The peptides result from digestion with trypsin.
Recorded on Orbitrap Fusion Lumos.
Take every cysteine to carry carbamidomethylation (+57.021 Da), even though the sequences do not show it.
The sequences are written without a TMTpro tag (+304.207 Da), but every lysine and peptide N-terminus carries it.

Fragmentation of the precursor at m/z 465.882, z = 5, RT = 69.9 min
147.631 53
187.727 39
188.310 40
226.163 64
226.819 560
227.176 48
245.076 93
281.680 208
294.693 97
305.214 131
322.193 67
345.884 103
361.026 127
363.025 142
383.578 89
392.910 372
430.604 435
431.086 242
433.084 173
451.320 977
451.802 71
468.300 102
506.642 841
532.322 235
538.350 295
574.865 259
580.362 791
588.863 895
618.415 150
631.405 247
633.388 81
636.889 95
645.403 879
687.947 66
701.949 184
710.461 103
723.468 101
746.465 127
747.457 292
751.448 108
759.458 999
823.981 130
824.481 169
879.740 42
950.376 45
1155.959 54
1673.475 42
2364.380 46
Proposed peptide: RRPYSVILLDEVEK
Estimated confidence: almost certain
Explained intensity: 67%; Backbone bonds with an ion: 9 of 13; Observed mass: 2324.374 Da
What each peak is:
147.631 53 none
187.727 39 none
188.310 40 none
226.163 64 y1^2
226.819 560 none
227.176 48 int IL
245.076 93 int DE
281.680 208 y2-H2O^2
294.693 97 none
305.214 131 tag ion
322.193 67 b5^3
345.884 103 none
361.026 127 none
363.025 142 none
383.578 89 none
392.910 372 b7^3
430.604 435 b8^3
431.086 242 none
433.084 173 none
451.320 977 y1
451.802 71 none
468.300 102 b9^3
506.642 841 b10^3
532.322 235 b6^2
538.350 295 none
574.865 259 none
580.362 791 y2
588.863 895 b7^2
618.415 150 none
631.405 247 none
633.388 81 none
636.889 95 b8-NH3^2
645.403 879 b8^2
687.947 66 none
701.949 184 b9^2
710.461 103 none
723.468 101 none
746.465 127 none
747.457 292 none
751.448 108 none
759.458 999 b10^2
823.981 130 b11^2
824.481 169 b11^2 13C
879.740 42 none
950.376 45 none
1155.959 54 none
1673.475 42 none
2364.380 46 none